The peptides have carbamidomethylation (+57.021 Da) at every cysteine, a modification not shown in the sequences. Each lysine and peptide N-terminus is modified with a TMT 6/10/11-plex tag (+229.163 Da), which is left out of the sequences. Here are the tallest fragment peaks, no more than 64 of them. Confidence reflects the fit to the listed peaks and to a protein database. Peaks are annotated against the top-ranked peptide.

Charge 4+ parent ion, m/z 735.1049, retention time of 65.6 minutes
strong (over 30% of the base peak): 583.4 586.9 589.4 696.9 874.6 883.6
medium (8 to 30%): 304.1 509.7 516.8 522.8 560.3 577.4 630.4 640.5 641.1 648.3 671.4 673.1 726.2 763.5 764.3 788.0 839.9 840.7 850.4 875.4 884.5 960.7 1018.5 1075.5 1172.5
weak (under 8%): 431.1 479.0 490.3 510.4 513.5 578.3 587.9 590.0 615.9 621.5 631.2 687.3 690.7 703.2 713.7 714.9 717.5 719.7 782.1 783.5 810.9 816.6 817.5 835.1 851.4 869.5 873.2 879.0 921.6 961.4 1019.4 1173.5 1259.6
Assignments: 304.1 y2 +ER, 490.3 y4 +AD, 577.4 y5 +S, 648.3 y6 +A, 850.4 y8 +SD, 1018.5 y10 +PA, 509.7 y10++, 1075.5 y11 +G, 1172.5 y12 +P, 586.9 y12++, 1259.6 y13 +S, 630.4 y13++, 869.5 b5, 783.5 b12++, 839.9 b13++ +L, 883.6 b14++ +S, 589.4 b14+++, 960.7 b16++ +PG, 673.1 b17+++ +P, 696.9 b18+++ +A, 764.3 b20+++ +SD, 788.0 b21+++ +A, 874.6 b14-H2O++, 560.3 b13+++ or y5-NH3, 578.3 y5 13C, 1019.4 y10 13C, 1173.5 y12 13C
Candidate peptides: {"NM[Oxidation]LHQSNAHSSILSPGPASDASADER": "99%"}
PTMs: oxidation on M2
Formula: C117[13C]4H194N37[15N]O45S
Theoretical neutral mass: 2936.3886 Da
Precursor mass error: +0.7 ppm
Explained intensity: 66%
Cleavages seen: 12 of 25
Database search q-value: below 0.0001
Protein: Amphoterin-induced protein 2 (AMIGO2, Q86SJ2)
Location: 433-458
Organism: Homo sapiens
Measured neutral mass: 2936.390 Da
Stretches of unproven order: N1-Q5, S6-I12, S19-D20, A23-D24, E25-R26

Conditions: Taxonomy: Homo sapiens. The digestion used trypsin. Acquisition: CID on Orbitrap Fusion. Fragment m/z values are accurate only to about 0.5.